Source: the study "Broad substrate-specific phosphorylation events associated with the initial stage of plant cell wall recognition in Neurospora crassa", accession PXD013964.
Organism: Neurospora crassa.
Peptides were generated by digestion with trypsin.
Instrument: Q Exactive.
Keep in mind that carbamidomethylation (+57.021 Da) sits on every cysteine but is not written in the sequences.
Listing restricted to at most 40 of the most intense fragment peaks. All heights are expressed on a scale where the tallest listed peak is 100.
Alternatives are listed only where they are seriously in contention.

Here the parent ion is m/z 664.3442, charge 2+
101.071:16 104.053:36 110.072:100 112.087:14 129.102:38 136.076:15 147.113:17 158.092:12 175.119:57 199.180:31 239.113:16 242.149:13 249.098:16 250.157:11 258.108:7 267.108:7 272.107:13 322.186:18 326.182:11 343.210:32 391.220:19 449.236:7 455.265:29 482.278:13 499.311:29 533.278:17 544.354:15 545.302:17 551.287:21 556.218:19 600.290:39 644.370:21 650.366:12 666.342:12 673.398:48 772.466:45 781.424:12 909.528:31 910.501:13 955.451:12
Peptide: ASMEHVEQIRK (confident)
Modifications: none | Formula: C55H94N18O18S | Intensity explained: 46% | Bond coverage: 5 of 10 | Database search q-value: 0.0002 | Protein's organism: Neurospora crassa | Precursor neutral mass: 1326.674 Da
Fragment annotation: immonium H (110.072), y5 (673.398), y6 (772.466), y1-H2O (129.102), immonium M (104.053), y7 (909.528), y7++ (455.265), b5 (556.218), y1 (147.113), immonium Q (101.071), y4 (544.354), immonium R-NH3 (112.087), b3-H2O (272.107)